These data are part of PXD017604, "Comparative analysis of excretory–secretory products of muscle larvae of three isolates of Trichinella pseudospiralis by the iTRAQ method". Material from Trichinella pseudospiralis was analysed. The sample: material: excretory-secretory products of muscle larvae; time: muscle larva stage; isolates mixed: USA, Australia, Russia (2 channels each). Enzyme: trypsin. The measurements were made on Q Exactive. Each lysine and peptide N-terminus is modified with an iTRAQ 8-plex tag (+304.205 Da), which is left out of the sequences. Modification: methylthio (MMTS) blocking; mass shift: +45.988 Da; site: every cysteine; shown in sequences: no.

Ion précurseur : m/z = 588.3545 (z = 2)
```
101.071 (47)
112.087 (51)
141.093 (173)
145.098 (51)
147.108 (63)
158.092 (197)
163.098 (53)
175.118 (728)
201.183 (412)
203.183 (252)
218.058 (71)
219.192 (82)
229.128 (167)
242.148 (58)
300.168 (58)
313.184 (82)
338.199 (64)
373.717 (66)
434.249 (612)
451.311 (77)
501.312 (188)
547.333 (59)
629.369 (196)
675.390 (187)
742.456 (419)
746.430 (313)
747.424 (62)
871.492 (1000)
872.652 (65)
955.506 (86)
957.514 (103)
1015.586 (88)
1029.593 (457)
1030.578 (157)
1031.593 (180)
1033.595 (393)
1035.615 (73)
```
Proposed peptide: ELQALAAR 0.95
Elemental formula: C44[13C]7H90N15[15N]O15
Precursor error: -2.7 ppm
Identified fragments: 175.118 is y1 +R | 501.312 is y5 | 629.369 is y6 +Q | 742.456 is y7 +L | 434.249 is b1 +E | 547.333 is b2 +L | 675.390 is b3 +Q | 746.430 is b4 +A | 158.092 is y1-NH3 | 229.128 is y2-NH3 | 300.168 is y3-NH3 | 242.148 is internal-LQ | 313.184 is internal-LQA | 101.071 is immonium Q | 112.087 is immonium R-NH3